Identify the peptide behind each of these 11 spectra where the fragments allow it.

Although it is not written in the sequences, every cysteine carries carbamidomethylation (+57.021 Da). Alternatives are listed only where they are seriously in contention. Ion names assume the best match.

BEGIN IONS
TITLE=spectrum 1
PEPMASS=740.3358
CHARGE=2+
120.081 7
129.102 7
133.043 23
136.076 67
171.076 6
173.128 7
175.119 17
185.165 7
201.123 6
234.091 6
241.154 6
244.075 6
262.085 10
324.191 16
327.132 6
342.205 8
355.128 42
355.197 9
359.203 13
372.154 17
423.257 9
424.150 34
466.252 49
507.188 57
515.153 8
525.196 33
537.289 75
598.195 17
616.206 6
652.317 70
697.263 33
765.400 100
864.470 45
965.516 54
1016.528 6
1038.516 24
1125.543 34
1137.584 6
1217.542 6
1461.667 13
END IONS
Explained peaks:
133.043	imm C(cam)
136.076	imm Y
173.128	internal TV-CO
175.119	y1+
201.123	internal TV
234.091	internal CT-CO
244.075	internal CT-H2O
262.085	internal CT
327.132	a2+
355.128	b2+
466.252	y4+
537.289	y5+
598.195	b4-H2O+
616.206	b4+
652.317	y6+
697.263	b5-H2O+
765.400	y7+
864.470	y8+
965.516	y9+
1125.543	y10+
Best match: (+27.99)-YYCTVIDAPGHR
Estimated confidence: high, 85%
Competing matches: none
Molecular formula: C65H94N18O20S

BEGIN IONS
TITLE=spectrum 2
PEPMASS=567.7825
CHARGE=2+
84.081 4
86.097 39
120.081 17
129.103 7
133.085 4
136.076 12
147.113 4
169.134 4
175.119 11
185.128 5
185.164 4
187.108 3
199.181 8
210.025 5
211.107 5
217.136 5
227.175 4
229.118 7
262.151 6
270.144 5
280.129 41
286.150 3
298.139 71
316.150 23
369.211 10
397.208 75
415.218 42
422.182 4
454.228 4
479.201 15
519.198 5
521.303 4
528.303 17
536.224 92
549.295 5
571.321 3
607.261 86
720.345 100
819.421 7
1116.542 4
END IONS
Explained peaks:
86.097	imm L/I
175.119	y1+
185.128	internal LA
187.108	internal SV
211.107	b2-H2O+
229.118	b2+
298.139	b3-H2O+
316.150	b3+
397.208	b4-H2O+
415.218	b4+
422.182	y3+
479.201	y4+
519.198	y5-NH3+
528.303	b5+
536.224	y5+
607.261	y6+
720.345	y7+
819.421	y8+
Best match: (+27.99)-ISSVLAGGSCR
Estimated confidence: high, 90%
Competing matches: none
Molecular formula: C45H79N15O17S

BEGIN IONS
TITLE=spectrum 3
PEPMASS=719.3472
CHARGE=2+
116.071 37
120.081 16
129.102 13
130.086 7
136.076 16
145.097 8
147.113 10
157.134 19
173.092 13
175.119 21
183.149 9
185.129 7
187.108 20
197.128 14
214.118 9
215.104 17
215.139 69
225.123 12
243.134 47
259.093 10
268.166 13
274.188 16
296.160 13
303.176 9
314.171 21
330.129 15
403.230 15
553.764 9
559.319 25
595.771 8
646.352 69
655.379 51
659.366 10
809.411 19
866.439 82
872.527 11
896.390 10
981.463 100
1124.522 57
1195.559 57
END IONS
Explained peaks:
136.076	imm Y
157.134	internal LA-CO
175.119	y1+
185.129	internal LA
187.108	internal AE(+14.02)-CO
215.104	internal AE(+14.02)
215.139	a2+
225.123	b2-H2O+
243.134	b2+
259.093	internal E(+14.02)D
274.188	y2+
296.160	b3-H2O+
314.171	b3+
330.129	internal AE(+14.02)D
403.230	y3+
553.764	y10-H2O++
559.319	y5+
646.352	y6+
809.411	y7+
866.439	y8+
981.463	y9+
1124.522	y10+
1195.559	y11+
Best match: ELAE(+14.02)DGYSGVEVR
Estimated confidence: high, 90%
Competing matches: none
Molecular formula: C61H96N16O24

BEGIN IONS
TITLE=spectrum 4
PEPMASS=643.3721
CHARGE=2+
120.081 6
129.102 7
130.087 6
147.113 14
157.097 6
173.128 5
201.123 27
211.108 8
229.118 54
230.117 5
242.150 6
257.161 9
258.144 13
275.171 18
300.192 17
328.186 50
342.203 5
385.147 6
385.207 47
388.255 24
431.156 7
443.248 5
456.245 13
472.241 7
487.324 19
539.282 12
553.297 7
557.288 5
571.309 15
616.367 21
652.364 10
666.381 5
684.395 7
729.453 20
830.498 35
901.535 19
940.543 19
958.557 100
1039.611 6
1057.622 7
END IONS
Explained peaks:
129.102	y1-H2O+
130.087	y1-NH3+
147.113	y1+
157.097	internal VG
201.123	a2+
211.108	b2-H2O+
229.118	b2+
242.150	internal IQ
257.161	y2-H2O+
258.144	y2-NH3+
275.171	y2+
300.192	a3+
328.186	b3+
342.203	internal LEV
385.207	b4+
388.255	y3+
443.248	internal TLEV
456.245	b5+
487.324	y4+
539.282	b6-H2O+
557.288	b6+
616.367	y5+
652.364	b7-H2O+
729.453	y6+
830.498	y7+
901.535	y8+
940.543	y9-H2O+
958.557	y9+
1039.611	y10-H2O+
1057.622	y10+
Best match: (+27.99)-SIVGATLEVIQK
Estimated confidence: high, 90%
Competing matches: none
Molecular formula: C57H100N14O19

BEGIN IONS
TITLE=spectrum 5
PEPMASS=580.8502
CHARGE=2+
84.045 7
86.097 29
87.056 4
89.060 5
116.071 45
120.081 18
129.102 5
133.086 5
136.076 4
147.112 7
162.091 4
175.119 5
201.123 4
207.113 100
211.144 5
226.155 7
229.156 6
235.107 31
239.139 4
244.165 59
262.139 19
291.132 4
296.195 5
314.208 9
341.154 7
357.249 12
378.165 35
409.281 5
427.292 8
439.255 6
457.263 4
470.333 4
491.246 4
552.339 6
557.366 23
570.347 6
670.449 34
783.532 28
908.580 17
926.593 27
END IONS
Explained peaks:
86.097	imm L/I
120.081	imm F
129.102	y1-H2O+
147.112	y1+
201.123	internal LS
207.113	a2+
211.144	internal LP
226.155	y2-H2O+
235.107	b2+
244.165	y2+
291.132	internal FE(+14.02)
296.195	internal LLS-H2O
314.208	internal LLS
357.249	y3+
378.165	b3+
427.292	internal LLSL
457.263	internal E(+14.02)LLS
470.333	y4+
491.246	b4+
557.366	y5+
670.449	y6+
783.532	y7+
908.580	y8-H2O+
926.593	y8+
Best match: SFE(+14.02)LLSLLPK
Estimated confidence: high, 90%
Competing matches: none
Molecular formula: C56H93N11O15

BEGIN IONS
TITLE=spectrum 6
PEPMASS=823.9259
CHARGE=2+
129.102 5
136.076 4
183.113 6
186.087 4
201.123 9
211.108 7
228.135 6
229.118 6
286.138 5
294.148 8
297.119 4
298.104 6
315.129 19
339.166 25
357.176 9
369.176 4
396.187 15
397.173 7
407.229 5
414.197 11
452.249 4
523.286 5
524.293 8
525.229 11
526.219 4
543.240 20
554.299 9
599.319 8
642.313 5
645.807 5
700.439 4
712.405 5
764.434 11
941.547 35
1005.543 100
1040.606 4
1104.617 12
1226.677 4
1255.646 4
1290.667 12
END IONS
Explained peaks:
129.102	y1-H2O+
186.087	internal QG
201.123	a2+
211.108	b2-H2O+
228.135	internal VQ
229.118	b2+
286.138	internal GEV
294.148	y2+
297.119	internal QGE-H2O
315.129	internal QGE
339.166	b3-H2O+
357.176	b3+
396.187	b4-H2O+
397.173	b4-NH3+
407.229	y3+
414.197	b4+
452.249	internal PGSPI
525.229	b5-H2O+
526.219	b5-NH3+
543.240	b5+
554.299	y4+
599.319	internal PGSPIF
642.313	b6+
700.439	y6-CH4SO+
764.434	y6+
941.547	y9-CH4SO+
1005.543	y9+
1040.606	y10-CH4SO+
1104.617	y10+
1226.677	y12-CH4SO+
1290.667	y12+
Best match: Q(+0.98)VQGEVPGSPIFIM(+15.99)K
Estimated confidence: high, 90%
Competing matches: QVQ(+0.98)GEVPGSPIFIM(+15.99)K - very low, 10%
Same sequence; the site is what is uncertain.
Molecular formula: C74H119N17O23S

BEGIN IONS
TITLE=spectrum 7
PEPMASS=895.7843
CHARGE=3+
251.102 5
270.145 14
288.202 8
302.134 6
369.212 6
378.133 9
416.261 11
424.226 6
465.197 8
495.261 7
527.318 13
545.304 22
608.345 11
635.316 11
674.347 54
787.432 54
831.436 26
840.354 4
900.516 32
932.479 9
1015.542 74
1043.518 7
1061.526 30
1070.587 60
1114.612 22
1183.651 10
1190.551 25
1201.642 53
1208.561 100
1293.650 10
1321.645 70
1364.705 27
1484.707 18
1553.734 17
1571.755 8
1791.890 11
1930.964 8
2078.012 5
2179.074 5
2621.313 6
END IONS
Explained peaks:
251.102	internal YS
270.145	b2+
288.202	y2+
302.134	internal SVD
369.212	b3+
378.133	internal TEM(+15.99)
416.261	y3+
465.197	internal YSVD
545.304	y4+
635.316	b5+
674.347	y5+
787.432	y6+
831.436	b7+
900.516	y7+
932.479	b8+
1015.542	y8+
1043.518	b9-H2O+
1061.526	b9+
1114.612	y9+
1190.551	b10-H2O+
1201.642	y10+
1208.561	b10+
1293.650	a11+
1321.645	b11+
1364.705	y11+
1484.707	b12+
1553.734	b13-H2O+
1571.755	b13+
Best match: (+27.99)-IQVEHPVTEM(+15.99)IYSVDLIEEQIR
Estimated confidence: moderate, 75%
Competing matches: none

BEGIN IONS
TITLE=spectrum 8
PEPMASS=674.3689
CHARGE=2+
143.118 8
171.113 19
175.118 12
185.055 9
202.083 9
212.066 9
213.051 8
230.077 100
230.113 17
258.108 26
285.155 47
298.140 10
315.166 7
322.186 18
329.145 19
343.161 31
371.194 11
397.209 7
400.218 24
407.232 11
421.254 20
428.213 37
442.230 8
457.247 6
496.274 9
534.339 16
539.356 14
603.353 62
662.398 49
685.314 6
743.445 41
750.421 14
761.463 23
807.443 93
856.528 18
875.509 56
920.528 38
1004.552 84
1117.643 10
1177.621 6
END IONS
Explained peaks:
143.118	a2+
171.113	b2+
285.155	b3+
329.145	internal ANE(+14.02)
371.194	internal NE(+14.02)I
400.218	a4+
407.232	y3+
428.213	b4+
442.230	internal ANE(+14.02)I
457.247	internal PVM(+15.99)I
539.356	y5-CH4SO+
603.353	y5+
743.445	y7-CH4SO+
750.421	y6+
807.443	y7+
856.528	y8-CH4SO+
920.528	y8+
1177.621	y10+
Best match: VANE(+14.02)IGFPVM(+15.99)IK
Estimated confidence: high, 90%
Competing matches: none
Molecular formula: C62H102N14O17S

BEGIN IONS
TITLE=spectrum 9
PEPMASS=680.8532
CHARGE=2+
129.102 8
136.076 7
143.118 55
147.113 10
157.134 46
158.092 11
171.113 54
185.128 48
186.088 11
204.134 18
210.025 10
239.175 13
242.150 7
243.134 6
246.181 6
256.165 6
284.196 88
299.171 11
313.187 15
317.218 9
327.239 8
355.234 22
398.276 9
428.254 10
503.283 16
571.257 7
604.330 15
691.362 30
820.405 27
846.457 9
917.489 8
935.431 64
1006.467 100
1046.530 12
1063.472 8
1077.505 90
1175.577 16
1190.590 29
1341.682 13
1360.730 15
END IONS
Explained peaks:
129.102	y1-H2O+
143.118	a2+
147.113	y1+
157.134	internal LA-CO
171.113	b2+
185.128	internal LA
204.134	y2+
243.134	internal T(+27.99)I
256.165	internal LAA
284.196	b3+
317.218	y3+
327.239	a4+
355.234	b4+
428.254	y4-H2O+
503.283	y5+
604.330	y6+
691.362	y7+
820.405	y8+
935.431	y9+
1006.467	y10+
1077.505	y11+
1190.590	y12+
Best match: GILAADESTGT(+27.99)IGK
Estimated confidence: high, 85%
Competing matches: none
Molecular formula: C57H97N15O23

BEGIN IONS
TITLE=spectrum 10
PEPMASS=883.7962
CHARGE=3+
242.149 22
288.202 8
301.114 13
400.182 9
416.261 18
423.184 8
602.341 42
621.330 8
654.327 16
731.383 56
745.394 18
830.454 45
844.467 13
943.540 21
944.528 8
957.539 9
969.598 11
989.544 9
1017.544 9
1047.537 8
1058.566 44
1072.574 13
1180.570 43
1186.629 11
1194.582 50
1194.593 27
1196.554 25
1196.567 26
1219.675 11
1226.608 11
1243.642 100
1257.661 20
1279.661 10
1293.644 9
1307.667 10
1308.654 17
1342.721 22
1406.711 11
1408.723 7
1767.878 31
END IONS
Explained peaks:
242.149	b2+
288.202	y2+
301.114	internal GQD
400.182	internal VGQD
416.261	y3+
602.341	y4+
621.330	b5+
654.327	b11++
731.383	y5+
830.454	y6+
943.540	y7+
1047.537	b9+
1058.566	y8+
1186.629	y9+
1194.582	b10+
1226.608	y10-NH3+
1243.642	y10+
1307.667	b11+
1342.721	y11+
1406.711	b12+
Best match: LQVE(+14.02)HPVTEM(+15.99)IVGQDLVEWQIR
Estimated confidence: moderate, 80%
Competing matches: LQVEHPVTE(+14.02)M(+15.99)IVGQDLVEWQIR - very low, 5%
Same sequence; the site is what is uncertain.

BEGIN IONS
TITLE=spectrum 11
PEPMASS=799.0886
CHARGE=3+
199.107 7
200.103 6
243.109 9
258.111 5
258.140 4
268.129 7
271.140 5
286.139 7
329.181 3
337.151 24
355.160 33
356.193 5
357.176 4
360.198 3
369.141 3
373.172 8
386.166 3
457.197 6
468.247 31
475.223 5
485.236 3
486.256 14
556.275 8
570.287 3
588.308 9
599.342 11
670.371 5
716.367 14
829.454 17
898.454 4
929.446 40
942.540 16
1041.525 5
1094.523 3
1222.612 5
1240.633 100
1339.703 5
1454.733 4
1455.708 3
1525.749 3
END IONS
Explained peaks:
243.109	b2+
356.193	b3+
360.198	y3+
475.223	y4+
588.308	y5+
716.367	y6+
829.454	y7+
898.454	y16-NH3++
942.540	y8+
1041.525	b9+
Best match: NQILNLTT(+27.99)DNANILLQIDNAR
Estimated confidence: very low, 20%
Competing matches: NQILNLT(+27.99)TDNANILLQIDNAR - very low, 20%
Same sequence; the site is what is uncertain.

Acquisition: organism=Arabidopsis thaliana. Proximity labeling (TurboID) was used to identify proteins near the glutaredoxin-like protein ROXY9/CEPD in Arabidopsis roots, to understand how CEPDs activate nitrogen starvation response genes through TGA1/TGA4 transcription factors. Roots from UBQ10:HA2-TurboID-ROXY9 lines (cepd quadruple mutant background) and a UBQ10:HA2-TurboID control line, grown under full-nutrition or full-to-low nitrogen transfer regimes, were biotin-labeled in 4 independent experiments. The digestion used trypsin. Acquisition instrument: Q Exactive HF. These are deconvoluted peaks, so an ion of higher charge, the precursor included, can appear at its 1+ m/z.